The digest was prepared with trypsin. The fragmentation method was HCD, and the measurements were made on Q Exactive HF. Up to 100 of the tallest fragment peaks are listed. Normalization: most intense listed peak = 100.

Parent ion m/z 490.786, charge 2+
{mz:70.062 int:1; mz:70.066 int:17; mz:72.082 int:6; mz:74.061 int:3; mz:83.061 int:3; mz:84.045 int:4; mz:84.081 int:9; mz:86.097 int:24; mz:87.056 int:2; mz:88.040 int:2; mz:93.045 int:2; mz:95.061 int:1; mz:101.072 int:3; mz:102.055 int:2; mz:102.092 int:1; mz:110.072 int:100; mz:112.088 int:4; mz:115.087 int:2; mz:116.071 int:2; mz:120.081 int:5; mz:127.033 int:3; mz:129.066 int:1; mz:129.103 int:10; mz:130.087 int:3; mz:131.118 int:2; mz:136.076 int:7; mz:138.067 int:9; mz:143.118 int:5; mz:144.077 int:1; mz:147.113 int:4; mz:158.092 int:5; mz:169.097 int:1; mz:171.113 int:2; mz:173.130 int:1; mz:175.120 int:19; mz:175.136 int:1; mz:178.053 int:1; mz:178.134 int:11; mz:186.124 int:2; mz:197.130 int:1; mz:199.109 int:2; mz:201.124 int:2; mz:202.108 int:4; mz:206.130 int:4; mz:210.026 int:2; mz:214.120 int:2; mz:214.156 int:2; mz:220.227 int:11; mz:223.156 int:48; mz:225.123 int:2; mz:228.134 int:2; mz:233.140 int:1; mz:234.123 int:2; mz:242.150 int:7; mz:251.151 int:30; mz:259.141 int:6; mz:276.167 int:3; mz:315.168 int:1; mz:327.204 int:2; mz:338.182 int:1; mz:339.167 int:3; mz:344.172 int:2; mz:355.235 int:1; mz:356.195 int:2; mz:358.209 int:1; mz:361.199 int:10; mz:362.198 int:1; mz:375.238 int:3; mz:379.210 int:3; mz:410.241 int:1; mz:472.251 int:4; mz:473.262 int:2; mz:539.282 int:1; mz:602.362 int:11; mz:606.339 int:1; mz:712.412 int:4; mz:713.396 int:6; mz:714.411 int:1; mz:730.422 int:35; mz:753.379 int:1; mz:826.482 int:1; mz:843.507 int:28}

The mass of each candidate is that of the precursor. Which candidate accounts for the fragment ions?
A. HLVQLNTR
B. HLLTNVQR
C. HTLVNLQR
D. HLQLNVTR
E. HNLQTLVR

D fits best.

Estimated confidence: almost certain, 99%
Labelled peaks: 175.12 y(1), 276.17 y(2), 375.24 y(3), 602.36 y(5), 730.42 y(6), 843.51 y(7), 251.15 b(2), 379.21 b(3), 606.34 b(5), 158.09 y(1)-NH3, 259.14 y(2)-NH3, 358.21 y(3)-NH3, 472.25 y(4)-NH3, 712.41 y(6)-H2O, 713.40 y(6)-NH3, 826.48 y(7)-NH3, 233.14 b(2)-H2O, 361.20 b(3)-H2O, 223.16 a(2), 173.13 int(VT-CO), 186.12 int(NV-CO), 201.12 int(VT), 214.12 int(NV), 214.16 int(LQ-CO), 228.13 int(LN), 242.15 int(LQ), 315.17 int(NVT), 327.20 int(LNV), 355.24 int(LQL), 356.20 int(QLN), 72.08 imm V, 74.06 imm T, 84.05 imm Q-NH3, 86.10 imm L/I, 87.06 imm N, 101.07 imm Q, 110.07 imm H, 112.09 imm R-NH3